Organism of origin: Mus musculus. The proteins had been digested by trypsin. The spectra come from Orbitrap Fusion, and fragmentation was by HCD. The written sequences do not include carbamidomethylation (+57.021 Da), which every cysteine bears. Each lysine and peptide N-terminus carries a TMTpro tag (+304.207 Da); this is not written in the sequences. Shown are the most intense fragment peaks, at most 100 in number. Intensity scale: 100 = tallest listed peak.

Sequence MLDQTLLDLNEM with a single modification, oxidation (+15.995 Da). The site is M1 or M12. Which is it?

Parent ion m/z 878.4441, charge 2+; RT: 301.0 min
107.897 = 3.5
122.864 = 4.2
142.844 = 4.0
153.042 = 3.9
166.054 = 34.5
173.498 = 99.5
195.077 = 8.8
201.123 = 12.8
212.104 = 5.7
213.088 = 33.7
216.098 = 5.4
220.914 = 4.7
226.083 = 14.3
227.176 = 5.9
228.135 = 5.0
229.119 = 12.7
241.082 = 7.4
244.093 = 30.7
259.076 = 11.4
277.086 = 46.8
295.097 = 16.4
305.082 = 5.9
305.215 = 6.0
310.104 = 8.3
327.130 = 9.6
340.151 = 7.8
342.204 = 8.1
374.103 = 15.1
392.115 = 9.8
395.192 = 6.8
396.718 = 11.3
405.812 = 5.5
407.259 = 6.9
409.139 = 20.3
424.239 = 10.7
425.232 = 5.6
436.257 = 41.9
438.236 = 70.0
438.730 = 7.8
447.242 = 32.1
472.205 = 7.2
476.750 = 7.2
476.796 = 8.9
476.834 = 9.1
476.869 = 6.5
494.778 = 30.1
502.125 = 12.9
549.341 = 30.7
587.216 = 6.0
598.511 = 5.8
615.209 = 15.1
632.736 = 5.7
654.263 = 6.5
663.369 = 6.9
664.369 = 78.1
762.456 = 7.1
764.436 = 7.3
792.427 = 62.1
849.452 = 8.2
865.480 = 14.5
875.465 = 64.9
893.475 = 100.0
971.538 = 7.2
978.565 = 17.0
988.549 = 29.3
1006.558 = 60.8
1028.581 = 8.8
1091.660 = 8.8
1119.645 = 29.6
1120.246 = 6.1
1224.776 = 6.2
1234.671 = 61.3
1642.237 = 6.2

The location is M12: MLDQTLLDLNEM(+15.99). Compatible with b(3) at 664.369, b(4) at 792.427 and b(5) at 893.475: M12. Not compatible: M1.

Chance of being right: 0.99
Fragment ions: [(166.054, "y(1)"), (201.123, "int(LD-CO)"), (216.098, "int(DQ-CO)"), (227.176, "int(LL)"), (228.135, "int(LN)"), (229.119, "int(LD)"), (244.093, "int(DQ)"), (277.086, "y(2)-H2O"), (295.097, "y(2)"), (305.215, "intact tag"), (342.204, "int(LLD)"), (392.115, "y(3)-NH3"), (409.139, "y(3)"), (436.257, "b(1)"), (472.205, "int(DLNE)"), (549.341, "b(2)"), (664.369, "b(3)"), (764.436, "a(4)"), (792.427, "b(4)"), (865.480, "a(5)"), (875.465, "b(5)-H2O"), (893.475, "b(5)"), (978.565, "a(6)"), (988.549, "b(6)-H2O"), (1006.558, "b(6)"), (1119.645, "b(7)"), (1234.671, "b(8)")]